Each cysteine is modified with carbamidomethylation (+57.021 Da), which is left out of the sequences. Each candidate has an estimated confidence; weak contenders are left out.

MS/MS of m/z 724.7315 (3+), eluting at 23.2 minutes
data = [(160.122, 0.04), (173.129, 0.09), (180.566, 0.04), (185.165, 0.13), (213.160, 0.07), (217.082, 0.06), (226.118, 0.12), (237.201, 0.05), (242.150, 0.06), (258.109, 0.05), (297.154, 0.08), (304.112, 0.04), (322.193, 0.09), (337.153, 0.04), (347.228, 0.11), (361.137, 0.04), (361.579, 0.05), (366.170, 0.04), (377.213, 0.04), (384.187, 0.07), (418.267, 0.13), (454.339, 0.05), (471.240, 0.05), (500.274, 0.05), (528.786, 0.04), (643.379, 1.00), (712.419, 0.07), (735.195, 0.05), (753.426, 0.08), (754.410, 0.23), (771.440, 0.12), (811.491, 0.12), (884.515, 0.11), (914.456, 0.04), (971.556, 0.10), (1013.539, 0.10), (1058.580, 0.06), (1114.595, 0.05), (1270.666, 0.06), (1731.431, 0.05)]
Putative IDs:
1) VLKIEEVSDTSSLQPQASLK (confidence 99%)
Modifications: none | Precursor error: +1.9 ppm | Backbone bonds with an ion: 12 of 19 | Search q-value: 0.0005 | Protein match: RNA polymerase II-associated protein 3 (RPAP3, Q9H6T3) | Residues: 496-515 | Protein's organism: Homo sapiens | Observed mass: 2171.173 Da
Annotated peaks: a(2) = 185.17, b(2) = 213.16, internal DT = 217.08, internal QP = 226.12, internal LQ = 242.15, internal PQA = 297.15, internal SDT = 304.11, y(6)++ = 322.19, y(3) = 347.23, y(7)-H2O++ = 377.21, internal PQAS = 384.19, y(4) = 418.27, b(4) = 454.34, internal KIEE = 500.27, y(6) = 643.38, b(6) = 712.42, y(7)-H2O = 753.43, y(7)-NH3 = 754.41, y(7) = 771.44, b(7) = 811.49, y(8) = 884.52, y(9) = 971.56, b(9) = 1013.54, y(10) = 1058.58, b(10) = 1114.60, b(12)-H2O = 1270.67

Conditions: Material from Homo sapiens was analysed. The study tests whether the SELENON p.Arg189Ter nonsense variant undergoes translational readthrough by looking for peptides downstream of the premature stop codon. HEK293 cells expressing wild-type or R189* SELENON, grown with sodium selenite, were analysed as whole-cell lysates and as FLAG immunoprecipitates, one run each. Conditions of this sample: strain: HEK293; material: cultured cells; genotype: expressing wild-type SELENON (FLAG-tagged); treatment: sodium selenite; dose: 1 µM; extract: FLAG immunoprecipitation, gel-separated. The protease used was trypsin. Fragment spectra were generated by HCD and measured on Q Exactive.